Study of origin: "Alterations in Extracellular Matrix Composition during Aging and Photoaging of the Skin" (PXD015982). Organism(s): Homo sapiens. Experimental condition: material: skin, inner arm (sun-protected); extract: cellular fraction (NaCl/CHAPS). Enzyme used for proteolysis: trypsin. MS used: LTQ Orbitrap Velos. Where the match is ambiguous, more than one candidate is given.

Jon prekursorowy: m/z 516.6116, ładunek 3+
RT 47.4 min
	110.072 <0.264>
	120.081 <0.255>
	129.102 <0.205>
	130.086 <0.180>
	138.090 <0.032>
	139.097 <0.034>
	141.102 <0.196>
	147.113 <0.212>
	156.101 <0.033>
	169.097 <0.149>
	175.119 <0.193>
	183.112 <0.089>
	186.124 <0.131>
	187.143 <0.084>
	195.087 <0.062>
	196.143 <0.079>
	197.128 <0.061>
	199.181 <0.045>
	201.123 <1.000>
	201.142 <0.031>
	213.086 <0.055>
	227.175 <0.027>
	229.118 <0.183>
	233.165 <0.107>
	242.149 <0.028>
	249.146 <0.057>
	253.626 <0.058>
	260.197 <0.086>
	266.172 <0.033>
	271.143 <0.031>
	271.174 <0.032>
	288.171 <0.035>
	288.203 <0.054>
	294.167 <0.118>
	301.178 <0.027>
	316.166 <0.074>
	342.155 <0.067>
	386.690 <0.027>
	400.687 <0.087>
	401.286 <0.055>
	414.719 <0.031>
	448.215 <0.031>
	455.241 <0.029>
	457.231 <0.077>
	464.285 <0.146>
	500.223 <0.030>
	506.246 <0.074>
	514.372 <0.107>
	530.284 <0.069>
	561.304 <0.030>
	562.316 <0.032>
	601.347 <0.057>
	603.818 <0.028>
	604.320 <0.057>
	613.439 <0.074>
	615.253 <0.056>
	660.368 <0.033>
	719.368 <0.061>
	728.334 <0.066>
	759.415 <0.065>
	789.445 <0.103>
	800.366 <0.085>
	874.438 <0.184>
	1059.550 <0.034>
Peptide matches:
1. DLLFK[Carbamidomethyl]DSAHGFLK - 90%
PTMs: carbamidomethylation on K5 | Precursor error: -0.9 ppm | Cleavages seen: 9 of 12 | Source protein: Serotransferrin (TF, P02787) | Position in protein: 311-323 | Species: Homo sapiens
Fragment assignments:
	110.072 <0.264> "H immonium"
	120.081 <0.255> "F immonium"
	129.102 <0.205> "y1-H2O+"
	130.086 <0.180> "y1-NH3+"
	138.090 <0.032> "none"
	139.097 <0.034> "none"
	141.102 <0.196> "none"
	147.113 <0.212> "y1+"
	156.101 <0.033> "none"
	169.097 <0.149> "none"
	175.119 <0.193> "none"
	183.112 <0.089> "none"
	186.124 <0.131> "none"
	187.143 <0.084> "none"
	195.087 <0.062> "HG internal"
	196.143 <0.079> "none"
	197.128 <0.061> "none"
	199.181 <0.045> "LL-CO internal"
	201.123 <1.000> "a2+"
	201.142 <0.031> "none"
	213.086 <0.055> "none"
	227.175 <0.027> "LL internal"
	229.118 <0.183> "b2+"
	233.165 <0.107> "none"
	242.149 <0.028> "none"
	249.146 <0.057> "none"
	253.626 <0.058> "none"
	260.197 <0.086> "y2+"
	266.172 <0.033> "none"
	271.143 <0.031> "none"
	271.174 <0.032> "none"
	288.171 <0.035> "none"
	288.203 <0.054> "none"
	294.167 <0.118> "none"
	301.178 <0.027> "y5++"
	316.166 <0.074> "none"
	342.155 <0.067> "HGF internal"
	386.690 <0.027> "b6-NH3++"
	400.687 <0.087> "none"
	401.286 <0.055> "none"
	414.719 <0.031> "none"
	448.215 <0.031> "none"
	455.241 <0.029> "HGFL internal"
	457.231 <0.077> "none"
	464.285 <0.146> "y4+"
	500.223 <0.030> "none"
	506.246 <0.074> "none"
	514.372 <0.107> "none"
	530.284 <0.069> "y9++"
	561.304 <0.030> "LFK[Carbamidomethyl]D internal"
	562.316 <0.032> "none"
	601.347 <0.057> "y5+"
	603.818 <0.028> "y10++"
	604.320 <0.057> "none"
	613.439 <0.074> "none"
	615.253 <0.056> "none"
	660.368 <0.033> "y11++"
	719.368 <0.061> "none"
	728.334 <0.066> "none"
	759.415 <0.065> "y7+"
	789.445 <0.103> "none"
	800.366 <0.085> "none"
	874.438 <0.184> "y8+"
	1059.550 <0.034> "y9+"